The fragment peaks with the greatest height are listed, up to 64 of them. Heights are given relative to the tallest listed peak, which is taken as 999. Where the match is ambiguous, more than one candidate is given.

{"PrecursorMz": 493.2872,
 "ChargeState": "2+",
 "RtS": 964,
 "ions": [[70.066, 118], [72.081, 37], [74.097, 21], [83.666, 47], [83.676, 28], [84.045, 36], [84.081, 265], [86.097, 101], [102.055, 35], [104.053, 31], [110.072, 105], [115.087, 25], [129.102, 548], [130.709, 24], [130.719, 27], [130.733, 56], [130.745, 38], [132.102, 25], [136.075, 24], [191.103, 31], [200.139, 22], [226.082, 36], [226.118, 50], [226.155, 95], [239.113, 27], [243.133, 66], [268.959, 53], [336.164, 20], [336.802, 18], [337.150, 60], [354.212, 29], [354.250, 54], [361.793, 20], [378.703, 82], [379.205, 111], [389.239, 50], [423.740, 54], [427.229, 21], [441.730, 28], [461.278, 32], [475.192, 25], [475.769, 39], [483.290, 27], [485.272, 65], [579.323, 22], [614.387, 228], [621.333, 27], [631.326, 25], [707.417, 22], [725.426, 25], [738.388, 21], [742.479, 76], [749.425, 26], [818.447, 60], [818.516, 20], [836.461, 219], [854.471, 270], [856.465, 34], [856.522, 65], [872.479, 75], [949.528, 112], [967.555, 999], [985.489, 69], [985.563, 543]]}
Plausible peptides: {"ENKPKKEL": "near certain"}
Share of listed intensity explained: 42%
Protein match: DNA topoisomerase 2-alpha (TOP2A, P11388)
Precursor neutral mass: 984.560 Da
Residues whose order the peaks leave open: P4-K5
Annotated peaks:
132.102,y1
389.239,y3
614.387,y5
742.479,y6
856.522,y7
725.426,b6
854.471,b7
243.133,y2-H2O
226.082,b2-H2O
226.118,b4-H2O++
579.323,b5-H2O
707.417,b6-H2O
354.212,b6-H2O++
836.461,b7-H2O
102.055,a1
985.563,parent
354.250,int KPK
483.290,int PKKE
70.066,Imm-P
84.045,Imm-E-H2O
84.081,Imm-K-NH3
86.097,Imm-L/I

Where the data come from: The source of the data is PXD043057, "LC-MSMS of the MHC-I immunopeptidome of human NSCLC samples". The biological source of the sample is Homo sapiens. Measurement was carried out with no protease digestion. Source instrument: orbitrap.